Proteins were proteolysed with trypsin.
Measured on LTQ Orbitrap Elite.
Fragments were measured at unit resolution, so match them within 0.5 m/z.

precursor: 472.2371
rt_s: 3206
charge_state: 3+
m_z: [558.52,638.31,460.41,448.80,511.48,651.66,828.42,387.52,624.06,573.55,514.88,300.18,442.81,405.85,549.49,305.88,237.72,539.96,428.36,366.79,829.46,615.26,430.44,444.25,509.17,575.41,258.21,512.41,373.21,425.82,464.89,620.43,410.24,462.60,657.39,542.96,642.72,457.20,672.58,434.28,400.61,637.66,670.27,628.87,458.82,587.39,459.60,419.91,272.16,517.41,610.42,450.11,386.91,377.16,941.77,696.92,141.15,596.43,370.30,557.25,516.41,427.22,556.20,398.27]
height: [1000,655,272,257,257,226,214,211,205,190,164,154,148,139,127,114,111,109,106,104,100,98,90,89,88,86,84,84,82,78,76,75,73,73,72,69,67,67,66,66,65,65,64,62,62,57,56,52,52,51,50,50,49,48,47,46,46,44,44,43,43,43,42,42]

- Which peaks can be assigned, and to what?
  430.44,y4
558.52,y10 2+
615.26,y11 2+
300.18,b2
428.36,b3
387.52,b6 2+
549.49,y10-H2O 2+
410.24,b3-H2O

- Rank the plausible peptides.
  1. WLQDTEDPAAIR (prob. 99%)